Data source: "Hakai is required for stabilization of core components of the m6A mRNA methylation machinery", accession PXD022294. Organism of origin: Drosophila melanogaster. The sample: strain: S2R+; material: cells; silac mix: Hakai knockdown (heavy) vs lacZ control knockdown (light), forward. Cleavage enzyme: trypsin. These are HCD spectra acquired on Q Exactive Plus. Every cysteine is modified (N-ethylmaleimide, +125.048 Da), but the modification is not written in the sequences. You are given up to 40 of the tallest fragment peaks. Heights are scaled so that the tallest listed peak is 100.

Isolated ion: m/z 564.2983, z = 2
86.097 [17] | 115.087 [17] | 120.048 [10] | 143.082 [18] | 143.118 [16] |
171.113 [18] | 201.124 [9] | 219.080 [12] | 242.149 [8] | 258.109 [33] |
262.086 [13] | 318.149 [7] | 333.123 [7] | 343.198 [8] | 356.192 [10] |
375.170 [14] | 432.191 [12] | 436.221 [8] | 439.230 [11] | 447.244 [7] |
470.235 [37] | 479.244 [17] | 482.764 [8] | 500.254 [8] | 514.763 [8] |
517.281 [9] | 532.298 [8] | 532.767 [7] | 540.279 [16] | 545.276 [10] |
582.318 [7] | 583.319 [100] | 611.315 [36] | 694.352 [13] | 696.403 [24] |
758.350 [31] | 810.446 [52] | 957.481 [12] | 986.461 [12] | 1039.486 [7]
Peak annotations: y5 at 583.319; y7 at 810.446; y4 at 470.235; y6 at 696.403; b2 at 171.113; y8++ at 479.244; L/I immonium at 86.097; a2 at 143.118; internal M(ox)NI at 375.170; internal M(ox)N at 262.086; internal AM(ox) at 219.080; b4 at 432.191; y8 at 957.481; y3 at 356.192; b5 at 545.276; a5 at 517.281; y9++ at 514.763; y2 at 242.149; parent-CH4SO++ at 532.298; y9-CH4SO++ at 482.764; b3 at 318.149; internal AM(ox)N at 333.123; y8-CH4SO++ at 447.244
Shortlist:
#1 VAM(ox)NILNNGR(+10)	firm
PTMs: oxidation on M3 and a heavy SILAC label on R10 | Chemical formula: C39[13C]6H80N12[15N]4O15S | Precursor error: +2.5 ppm | Cleavages seen: 8 of 9 | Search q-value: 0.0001 | Residues the ladder does not order: G9-R10